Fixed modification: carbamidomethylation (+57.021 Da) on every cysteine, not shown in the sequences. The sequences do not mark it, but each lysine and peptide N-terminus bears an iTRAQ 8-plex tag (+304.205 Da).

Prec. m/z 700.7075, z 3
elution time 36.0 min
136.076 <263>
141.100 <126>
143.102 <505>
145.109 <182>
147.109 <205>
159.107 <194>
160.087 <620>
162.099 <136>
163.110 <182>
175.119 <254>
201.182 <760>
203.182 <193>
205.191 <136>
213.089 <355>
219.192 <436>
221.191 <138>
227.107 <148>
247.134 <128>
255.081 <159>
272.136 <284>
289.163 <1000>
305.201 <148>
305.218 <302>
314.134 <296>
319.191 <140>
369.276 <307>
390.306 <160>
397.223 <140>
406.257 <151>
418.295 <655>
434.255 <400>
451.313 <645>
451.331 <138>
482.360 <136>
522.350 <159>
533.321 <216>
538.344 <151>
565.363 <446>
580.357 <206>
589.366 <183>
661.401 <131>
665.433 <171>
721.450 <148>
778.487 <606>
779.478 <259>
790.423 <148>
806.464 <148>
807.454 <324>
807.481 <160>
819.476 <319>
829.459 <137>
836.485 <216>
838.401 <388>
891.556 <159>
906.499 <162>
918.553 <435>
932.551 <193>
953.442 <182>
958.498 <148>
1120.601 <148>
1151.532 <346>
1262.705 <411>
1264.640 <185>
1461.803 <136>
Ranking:
- EVFRLPTDVTAYDNR (0.99)
Mods: only the fixed ones
Elemental formula: C86[13C]7H146N25[15N]O29
Monoisotopic mass: 2099.0954 Da
Intensity explained: 30%
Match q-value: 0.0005
Observed mass: 2099.101 Da
Fragment matches:
imm(Y): 136.076
y1: 175.119
y2-NH3: 272.136
y2: 289.163
internal PTD: 314.134
a1: 406.257
b1: 434.255
b2: 533.321
b4-NH3: 819.476
b4: 836.485
y7: 838.401
b5-NH3: 932.551
y8: 953.442
y10: 1151.532
b8: 1262.705
y11: 1264.640

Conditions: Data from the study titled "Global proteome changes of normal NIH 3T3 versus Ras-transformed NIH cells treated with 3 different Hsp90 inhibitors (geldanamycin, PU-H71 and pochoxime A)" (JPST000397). Sample origin: Mus musculus. Recorded for this sample: material: cultured fibroblast cells; time: 24 h treatment; medium: DMEM with 10% fetal bovine serum; mixed in run: normal NIH-3T3 and Ras-transformed NIH-3T3 cells treated with vehicle (DMSO), geldanamycin, PU-H71 or pochoxime A. The digesting enzyme was trypsin. Acquired on TripleTOF 5600.